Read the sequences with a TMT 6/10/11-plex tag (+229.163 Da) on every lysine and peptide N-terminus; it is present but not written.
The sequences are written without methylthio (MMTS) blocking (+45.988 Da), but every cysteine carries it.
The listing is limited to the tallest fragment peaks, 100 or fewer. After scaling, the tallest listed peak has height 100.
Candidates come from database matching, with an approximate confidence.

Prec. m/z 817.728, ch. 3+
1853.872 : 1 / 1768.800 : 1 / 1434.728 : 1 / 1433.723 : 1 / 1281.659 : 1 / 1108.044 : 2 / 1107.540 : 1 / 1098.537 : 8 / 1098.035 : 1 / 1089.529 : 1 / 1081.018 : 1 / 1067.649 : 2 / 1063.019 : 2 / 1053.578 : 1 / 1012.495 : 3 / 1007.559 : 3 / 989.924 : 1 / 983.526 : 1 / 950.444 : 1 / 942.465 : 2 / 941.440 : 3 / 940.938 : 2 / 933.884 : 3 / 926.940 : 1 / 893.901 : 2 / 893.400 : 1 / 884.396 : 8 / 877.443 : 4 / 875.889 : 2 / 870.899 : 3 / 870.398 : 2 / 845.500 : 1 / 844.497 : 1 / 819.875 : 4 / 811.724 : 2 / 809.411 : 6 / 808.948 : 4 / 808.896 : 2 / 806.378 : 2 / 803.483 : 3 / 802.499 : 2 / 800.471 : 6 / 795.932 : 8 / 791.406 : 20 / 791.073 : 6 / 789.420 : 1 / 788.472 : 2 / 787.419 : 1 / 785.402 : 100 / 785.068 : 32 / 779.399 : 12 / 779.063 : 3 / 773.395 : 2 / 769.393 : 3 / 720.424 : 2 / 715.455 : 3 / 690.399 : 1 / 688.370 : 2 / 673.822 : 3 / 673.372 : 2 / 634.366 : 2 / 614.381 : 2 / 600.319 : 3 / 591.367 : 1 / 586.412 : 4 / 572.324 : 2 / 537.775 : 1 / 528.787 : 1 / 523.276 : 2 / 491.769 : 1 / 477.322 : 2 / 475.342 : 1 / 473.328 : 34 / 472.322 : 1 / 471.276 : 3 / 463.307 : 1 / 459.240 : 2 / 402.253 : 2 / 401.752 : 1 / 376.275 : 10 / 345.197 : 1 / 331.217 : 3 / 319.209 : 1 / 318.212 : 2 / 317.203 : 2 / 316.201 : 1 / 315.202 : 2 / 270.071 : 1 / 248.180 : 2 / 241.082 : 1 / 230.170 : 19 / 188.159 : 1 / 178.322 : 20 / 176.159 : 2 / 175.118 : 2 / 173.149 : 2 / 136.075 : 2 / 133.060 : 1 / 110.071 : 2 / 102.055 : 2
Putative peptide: TAS(+79.97)ETRSEGSEYEEIPK
Estimated confidence: 0.75
Competing matches: TASETRSEGS(+79.97)EYEEIPK - 0.10; TASETRS(+79.97)EGSEYEEIPK - 0.05
Organism: Mus musculus | Neutral mass: 2450.162 Da
Marked peaks under the best match:
Imm-E	102.055
Imm-Y	136.075
whole tag	230.170
b1	331.217
y1	376.275
b2	402.253
b3-H3PO4	471.276
y2	473.328
y3	586.412
b4-H3PO4	600.319
b11-H3PO4(2+)	673.822
y4	715.455
parent-H3PO4(3+)	785.068
parent-H2O(3+)	811.724
b13-H3PO4(2+)	819.875
y5	844.497
y5 isotope	845.500
y13(2+)	877.443
b14-H3PO4(2+)	884.396
b15-H3PO4(2+)	940.938
b15-H3PO4(2+) isotope	941.440
b15(2+)	989.924
y6	1007.559

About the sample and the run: Taxon: Mus musculus. Experimental condition: strain: C57BL/6J; material: quadriceps muscle; extract: TiO2 phosphopeptide enrichment (acetyl-lysine flow-through); sex: female; mixed groups: young, aged, aged + Corylin, pooled reference. Cleavage enzyme: trypsin. Acquisition instrument: Orbitrap Fusion Lumos.